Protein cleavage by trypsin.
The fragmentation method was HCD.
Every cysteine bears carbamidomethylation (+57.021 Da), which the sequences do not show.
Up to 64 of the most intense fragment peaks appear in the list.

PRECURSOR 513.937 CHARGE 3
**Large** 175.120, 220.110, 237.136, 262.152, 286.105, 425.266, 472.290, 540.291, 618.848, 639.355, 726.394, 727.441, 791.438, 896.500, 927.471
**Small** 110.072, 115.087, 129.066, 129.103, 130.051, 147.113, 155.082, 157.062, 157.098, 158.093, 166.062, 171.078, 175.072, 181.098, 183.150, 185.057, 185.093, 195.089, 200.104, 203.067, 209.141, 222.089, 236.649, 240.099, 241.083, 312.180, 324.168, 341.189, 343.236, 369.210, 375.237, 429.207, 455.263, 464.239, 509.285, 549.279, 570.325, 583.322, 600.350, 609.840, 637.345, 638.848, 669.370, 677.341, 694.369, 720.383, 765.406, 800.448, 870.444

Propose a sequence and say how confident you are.
DSTPSRPAQQPLSR [confident]

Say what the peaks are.
158.093 y1-NH3 | 175.072 a2 | 175.120 y1 | 185.057 b2-H2O | 203.067 b2 | 236.649 y4++ | 262.152 y2 | 286.105 b3-H2O | 375.237 y3 | 455.263 y4-NH3 | 472.290 y4 | 509.285 int PSRPA | 570.325 y10++ | 583.322 y5-NH3 | 600.350 y5 | 609.840 y11-H2O++ | 618.848 y11++ | 637.345 int PSRPAQ | 669.370 y12++ | 896.500 y8